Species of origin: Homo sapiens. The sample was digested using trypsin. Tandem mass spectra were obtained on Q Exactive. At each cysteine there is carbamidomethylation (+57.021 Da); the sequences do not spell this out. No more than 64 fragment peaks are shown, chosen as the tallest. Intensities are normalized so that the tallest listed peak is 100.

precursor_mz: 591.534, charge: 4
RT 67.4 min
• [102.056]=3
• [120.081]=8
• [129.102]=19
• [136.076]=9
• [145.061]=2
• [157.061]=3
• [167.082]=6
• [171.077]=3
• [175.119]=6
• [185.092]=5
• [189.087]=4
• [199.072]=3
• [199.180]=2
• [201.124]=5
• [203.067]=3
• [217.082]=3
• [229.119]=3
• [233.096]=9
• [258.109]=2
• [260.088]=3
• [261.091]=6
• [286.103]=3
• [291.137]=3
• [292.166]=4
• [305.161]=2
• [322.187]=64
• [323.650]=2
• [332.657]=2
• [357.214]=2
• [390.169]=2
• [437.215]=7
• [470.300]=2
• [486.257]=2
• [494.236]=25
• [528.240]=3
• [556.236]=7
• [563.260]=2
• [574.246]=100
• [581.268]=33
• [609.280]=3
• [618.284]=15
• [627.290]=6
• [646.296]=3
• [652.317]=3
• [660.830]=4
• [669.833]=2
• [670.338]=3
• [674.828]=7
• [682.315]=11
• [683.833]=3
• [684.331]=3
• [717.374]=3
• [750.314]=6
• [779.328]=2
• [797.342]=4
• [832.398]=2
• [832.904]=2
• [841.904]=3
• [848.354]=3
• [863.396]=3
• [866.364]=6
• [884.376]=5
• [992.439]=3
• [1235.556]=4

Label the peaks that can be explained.
y_1 at 175.119, y_2 at 322.187, y_3 at 437.215, y_4 at 494.236, y_5 at 581.268, y_5^2 at 291.137, y_6 at 682.315, y_7 at 797.342, y_8 at 884.376, b_2 at 261.091, b_10^2 at 627.290, b_11^2 at 683.833, y_2-17 at 305.161, y_5-18 at 563.260, y_6-18^2 at 332.657, y_7-18 at 779.328, y_7-18^2 at 390.169, y_8-18 at 866.364, b_6-18 at 750.314, b_7-18 at 863.396, b_8-18 at 992.439, b_10-18 at 1235.556, b_10-18^2 at 618.284, b_11-18^2 at 674.828, b_14-18^2 at 832.398, a_1 at 102.056, a_2 at 233.096, int SG at 145.061, int TS-18 at 171.077, int TS at 189.087, int TD-18 at 199.072, int IS at 201.124, int SD at 203.067, int TD at 217.082, int DL at 229.119, int SGD at 260.088, int YK at 292.166, int KDI at 357.214, int KDII at 470.300, int DLEK at 486.257, imm F at 120.081, imm Y at 136.076, b_11^2 13C at 684.331, b_14-18^2 13C at 832.904

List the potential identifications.
EMYKTDLEKDIISDTSGDFR, probability 99%

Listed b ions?
b2, b10 and b11.

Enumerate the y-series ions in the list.
y1, y2, y3, y4, y5, y6, y7 and y8.